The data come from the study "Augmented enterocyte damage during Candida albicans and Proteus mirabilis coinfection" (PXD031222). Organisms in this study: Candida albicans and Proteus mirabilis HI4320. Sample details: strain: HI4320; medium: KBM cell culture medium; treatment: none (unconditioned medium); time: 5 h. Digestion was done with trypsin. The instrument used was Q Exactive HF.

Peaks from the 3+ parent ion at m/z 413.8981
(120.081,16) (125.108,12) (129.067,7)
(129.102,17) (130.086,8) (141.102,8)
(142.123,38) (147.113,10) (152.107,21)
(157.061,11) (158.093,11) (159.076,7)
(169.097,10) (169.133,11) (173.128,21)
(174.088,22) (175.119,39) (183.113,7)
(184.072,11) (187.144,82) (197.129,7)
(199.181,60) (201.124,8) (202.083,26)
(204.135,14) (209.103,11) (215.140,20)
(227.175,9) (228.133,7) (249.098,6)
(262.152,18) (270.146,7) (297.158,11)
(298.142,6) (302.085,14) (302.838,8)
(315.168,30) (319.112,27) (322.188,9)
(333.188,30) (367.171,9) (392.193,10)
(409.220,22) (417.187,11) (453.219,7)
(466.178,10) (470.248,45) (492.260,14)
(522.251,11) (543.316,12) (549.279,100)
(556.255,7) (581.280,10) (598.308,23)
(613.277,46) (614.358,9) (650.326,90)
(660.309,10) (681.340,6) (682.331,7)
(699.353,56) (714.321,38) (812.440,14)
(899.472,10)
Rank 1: IINSLTQHASR (confident)
Elemental formula: C52H90N18O17; Calculated mass: 1238.6731 Da; Mass error: -0.5 ppm; Backbone bonds with an ion: 9 of 10; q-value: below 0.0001; From protein: Signal recognition particle receptor FtsY (ftsY, B4EX04); Protein positions: 363-373; Neutral mass: 1238.672 Da; Residues whose order the peaks leave open: none
Peak labels:
y1-NH3+	158.093
y1+	175.119
a2+	199.181
b2+	227.175
y2+	262.152
INS-H2O internal	297.158
INS internal	315.168
y3+	333.188
TQH internal	367.171
y4-NH3+	453.219
y4+	470.248
y5-NH3+	581.280
y5+	598.308
y6-H2O+	681.340
y6-NH3+	682.331
y6+	699.353
y7+	812.440
y8+	899.472